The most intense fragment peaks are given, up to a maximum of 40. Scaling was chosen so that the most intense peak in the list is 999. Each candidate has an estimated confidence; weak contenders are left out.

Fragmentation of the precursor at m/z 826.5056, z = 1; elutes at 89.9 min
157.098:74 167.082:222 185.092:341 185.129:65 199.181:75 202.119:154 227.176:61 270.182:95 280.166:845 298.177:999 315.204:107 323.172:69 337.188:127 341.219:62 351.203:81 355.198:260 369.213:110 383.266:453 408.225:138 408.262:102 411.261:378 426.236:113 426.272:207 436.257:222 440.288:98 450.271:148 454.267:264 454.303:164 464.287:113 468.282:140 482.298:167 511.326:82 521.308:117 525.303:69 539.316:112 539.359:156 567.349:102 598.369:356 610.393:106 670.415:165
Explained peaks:
- 157.098: a2
- 185.092: b2
- 270.182: a3
- 298.177: b3
- 337.188: b4-H2O
- 341.219: y4-H2O
- 355.198: b4
- 440.288: a5
- 450.271: b5-H2O
- 468.282: b5
- 511.326: a6
- 521.308: b6-H2O
- 539.316: b6
Peptide call: SPLGLAVGL
Assignment confidence: very likely
Competing matches: none in contention
Elemental formula: C38H67N9O11 | Matched intensity: 34% | Cleavages seen: 5 of 8 | Precursor neutral mass: 825.498 Da | Residues the ladder does not order: S1-P2, V7-L9

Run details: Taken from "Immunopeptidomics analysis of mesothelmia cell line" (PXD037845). Organism(s): Homo sapiens. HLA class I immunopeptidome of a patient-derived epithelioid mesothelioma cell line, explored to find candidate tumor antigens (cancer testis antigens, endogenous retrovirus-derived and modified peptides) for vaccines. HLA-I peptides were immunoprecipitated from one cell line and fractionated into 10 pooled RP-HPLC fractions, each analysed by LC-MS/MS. No protease was used to prepare these peptides. Measurements were performed with Orbitrap Fusion as the instrument.